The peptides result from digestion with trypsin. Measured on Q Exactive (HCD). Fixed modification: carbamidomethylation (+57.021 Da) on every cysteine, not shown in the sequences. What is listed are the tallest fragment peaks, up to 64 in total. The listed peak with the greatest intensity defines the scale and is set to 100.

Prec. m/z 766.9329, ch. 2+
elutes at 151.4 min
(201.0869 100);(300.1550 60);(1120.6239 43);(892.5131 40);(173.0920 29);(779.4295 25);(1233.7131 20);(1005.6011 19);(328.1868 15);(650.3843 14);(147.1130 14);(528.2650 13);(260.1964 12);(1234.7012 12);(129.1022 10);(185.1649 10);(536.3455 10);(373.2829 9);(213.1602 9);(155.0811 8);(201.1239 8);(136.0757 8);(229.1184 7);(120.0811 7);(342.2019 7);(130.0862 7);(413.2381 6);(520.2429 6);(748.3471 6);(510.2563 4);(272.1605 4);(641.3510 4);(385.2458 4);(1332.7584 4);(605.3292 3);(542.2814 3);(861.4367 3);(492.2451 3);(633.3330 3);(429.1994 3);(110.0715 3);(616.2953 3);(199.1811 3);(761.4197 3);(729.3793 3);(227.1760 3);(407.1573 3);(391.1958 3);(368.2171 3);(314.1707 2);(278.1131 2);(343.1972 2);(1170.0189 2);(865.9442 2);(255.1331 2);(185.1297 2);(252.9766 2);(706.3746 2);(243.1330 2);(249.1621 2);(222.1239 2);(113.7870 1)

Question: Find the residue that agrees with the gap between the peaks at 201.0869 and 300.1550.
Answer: The separation is 99.0681, consistent with valine (V) at residue mass 99.0684.

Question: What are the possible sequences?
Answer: AEVLDILENYLLK
Reliability: firm

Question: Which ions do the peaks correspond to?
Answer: y1-H2O 129.10, y1-NH3 130.09, Y immonium 136.08, y1 147.11, a2 173.09, VL-CO internal 185.16, IL-CO internal 199.18, b2 201.09, EV-CO internal 201.12, VL internal 213.16, IL internal 227.18, EV internal 229.12, LE internal 243.13, y2 260.20, a3 272.16, NY internal 278.11, b3 300.16, VLD internal 328.19, EVL internal 342.20, y3 373.28, a4 385.25, NYL internal 391.20, ENY internal 407.16, b4 413.24, b5-H2O 510.26, LENY internal 520.24, b5 528.27, y4 536.35, b6 641.35, y5 650.38, y6-H2O 761.42, y6 779.43, y7 892.51, y8 1005.60, y9 1120.62, y10 1233.71

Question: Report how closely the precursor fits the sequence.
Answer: The error is +1.0 ppm, given a calculated m/z of 766.9322.

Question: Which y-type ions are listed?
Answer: y1, y2, y3, y4, y5, y6, y7, y8, y9 and y10.